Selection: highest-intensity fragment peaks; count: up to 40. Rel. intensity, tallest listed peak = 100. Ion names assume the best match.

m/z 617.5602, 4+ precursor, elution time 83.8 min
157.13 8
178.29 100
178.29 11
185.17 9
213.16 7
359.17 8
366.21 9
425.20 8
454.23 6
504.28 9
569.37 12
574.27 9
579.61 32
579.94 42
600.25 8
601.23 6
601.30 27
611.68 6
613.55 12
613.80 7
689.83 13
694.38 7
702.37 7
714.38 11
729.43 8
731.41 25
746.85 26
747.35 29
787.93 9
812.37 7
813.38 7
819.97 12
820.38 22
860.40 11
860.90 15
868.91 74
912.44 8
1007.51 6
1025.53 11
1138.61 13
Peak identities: int PFN 359.17 | b6^2 366.21 | b4 504.28 | y14^3 579.61 | y14^3 13C 579.94 | b5-NH3 601.30 | y11^2 689.83 | b6-NH3 714.38 | b6 731.41 | y12^2 746.85 | y12^2 13C 747.35 | y13^2 820.38 | y14-NH3^2 860.40 | y14-NH3^2 13C 860.90 | y14^2 868.91
Plausible peptides:
1. DKLFNLPFNMNTFHQMWGVK, 90%
Mods: none
Elemental formula: C115H167N29O28S2
Backbone bonds with an ion: 5 of 19
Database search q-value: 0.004
From protein: UDP-galactopyranose mutase (glf, P37747)
Protein's organism: Escherichia coli
Observed mass: 2466.212 Da

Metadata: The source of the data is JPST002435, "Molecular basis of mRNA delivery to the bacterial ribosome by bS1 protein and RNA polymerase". Organism of origin: Escherichia coli. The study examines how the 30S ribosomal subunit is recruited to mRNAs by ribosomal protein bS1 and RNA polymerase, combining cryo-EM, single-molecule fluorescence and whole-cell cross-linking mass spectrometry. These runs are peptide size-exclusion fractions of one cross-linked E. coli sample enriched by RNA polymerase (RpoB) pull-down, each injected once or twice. Protease: trypsin. For these measurements the instrument was Orbitrap Fusion Lumos and fragmentation was done by HCD.